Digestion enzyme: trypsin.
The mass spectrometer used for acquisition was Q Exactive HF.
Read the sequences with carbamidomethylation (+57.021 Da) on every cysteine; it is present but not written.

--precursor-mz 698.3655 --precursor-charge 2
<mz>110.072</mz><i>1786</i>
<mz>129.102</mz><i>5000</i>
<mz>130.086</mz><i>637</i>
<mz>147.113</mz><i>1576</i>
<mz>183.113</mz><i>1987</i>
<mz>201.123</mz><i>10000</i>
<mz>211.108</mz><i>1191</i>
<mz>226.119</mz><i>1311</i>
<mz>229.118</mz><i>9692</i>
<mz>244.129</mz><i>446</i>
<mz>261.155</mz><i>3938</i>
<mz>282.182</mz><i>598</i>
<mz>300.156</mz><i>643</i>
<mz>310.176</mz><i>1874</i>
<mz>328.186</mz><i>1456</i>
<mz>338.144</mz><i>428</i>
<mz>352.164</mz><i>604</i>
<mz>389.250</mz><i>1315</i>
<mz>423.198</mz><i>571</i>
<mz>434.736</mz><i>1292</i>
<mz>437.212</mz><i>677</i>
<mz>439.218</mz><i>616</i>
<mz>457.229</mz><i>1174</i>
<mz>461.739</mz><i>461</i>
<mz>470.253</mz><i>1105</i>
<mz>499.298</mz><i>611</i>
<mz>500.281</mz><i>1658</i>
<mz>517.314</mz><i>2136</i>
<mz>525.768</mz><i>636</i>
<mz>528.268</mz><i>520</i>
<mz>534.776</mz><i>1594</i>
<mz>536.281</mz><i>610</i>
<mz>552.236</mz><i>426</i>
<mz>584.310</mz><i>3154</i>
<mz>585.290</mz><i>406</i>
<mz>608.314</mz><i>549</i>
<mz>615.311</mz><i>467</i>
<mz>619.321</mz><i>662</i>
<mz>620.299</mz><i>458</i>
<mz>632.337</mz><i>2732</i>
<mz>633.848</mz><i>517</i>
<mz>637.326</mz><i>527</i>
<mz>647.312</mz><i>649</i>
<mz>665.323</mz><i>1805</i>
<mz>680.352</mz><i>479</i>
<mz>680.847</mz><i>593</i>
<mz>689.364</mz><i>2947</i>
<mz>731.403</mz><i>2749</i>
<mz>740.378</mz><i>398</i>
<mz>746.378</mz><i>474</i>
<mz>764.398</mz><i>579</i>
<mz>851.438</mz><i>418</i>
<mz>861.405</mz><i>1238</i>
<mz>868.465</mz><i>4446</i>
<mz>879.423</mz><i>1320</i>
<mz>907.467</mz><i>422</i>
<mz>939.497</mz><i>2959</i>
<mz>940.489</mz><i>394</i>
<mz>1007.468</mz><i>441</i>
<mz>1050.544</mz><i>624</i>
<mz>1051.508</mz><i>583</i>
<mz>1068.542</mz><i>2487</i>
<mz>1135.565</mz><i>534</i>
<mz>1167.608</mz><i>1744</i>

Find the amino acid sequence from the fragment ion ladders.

At charge 2+, a precursor m/z of 698.3655 gives a neutral mass of 1394.716 Da.

The y-ion series, read from the C-terminus, with a start of 19.018 (water plus a proton):
y1 147.113: +128.095 = K
y2 261.155: +114.042 = N
y3 389.250: +128.095 = K
y4 517.314: +128.064 = Q
y5 632.337: +115.023 = D
y6 731.403: +99.066 = V
y7 868.465: +137.062 = H
y8 939.497: +71.032 = A
y9 1068.542: +129.045 = E
y10 1167.608: +99.066 = V
From the last y ion to the whole peptide (MH+): 228.12 = possibly D + L/I, or E + V

b series, N-terminal residue first, counted from a proton (1.007):
b2 229.118: +228.111 = possibly D + L/I, or E + V, or M + P
b3 328.186: +99.068 = V
b4 457.229: +129.043 = E
b5 528.268: +71.039 = A
b6 665.323: +137.055 = H
b7 764.398: +99.075 = V
b8 879.423: +115.025 = D
b9 1007.468: +128.045 = Q
b10 1135.565: +128.097 = K
Delta mass, final b ion to full peptide (MH+ minus water): 242.15 = possibly K + N

What the steps support is {228.111}VEAHVDQKNK; they leave the rest open.

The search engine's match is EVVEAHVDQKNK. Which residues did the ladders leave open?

Gap 228.111 -> EV (228.111)
Calculated mass 1394.715 Da; observed 1394.716 Da.

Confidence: very strong
Peaks accounted for: H immonium at 110.072, y1-H2O at 129.102, y1-NH3 at 130.086, y1 at 147.113, a2 at 201.123, b2-H2O at 211.108, b2 at 229.118, y2-NH3 at 244.129, y2 at 261.155, int VEA at 300.156, b3-H2O at 310.176, b3 at 328.186, int EAH at 338.144, int HVD at 352.164, y3 at 389.250, int AHVD at 423.198, y7^2 at 434.736, int VEAH at 437.212, b4-H2O at 439.218, b4 at 457.229, y8-NH3^2 at 461.739, y8^2 at 470.253, y4-H2O at 499.298, y4-NH3 at 500.281, y4 at 517.314, y9-H2O^2 at 525.768, b5 at 528.268, y9^2 at 534.776, y10^2 at 584.310, y5-NH3 at 615.311, y5 at 632.337, y11^2 at 633.848, a6 at 637.326, b6-H2O at 647.312, b6 at 665.323, p-H2O^2 at 689.364, y6 at 731.403, b7-H2O at 746.378, b7 at 764.398, y7-NH3 at 851.438, b8-H2O at 861.405, y7 at 868.465, b8 at 879.423, y8 at 939.497, b9 at 1007.468, y9-H2O at 1050.544, y9-NH3 at 1051.508, y9 at 1068.542, b10 at 1135.565, y10 at 1167.608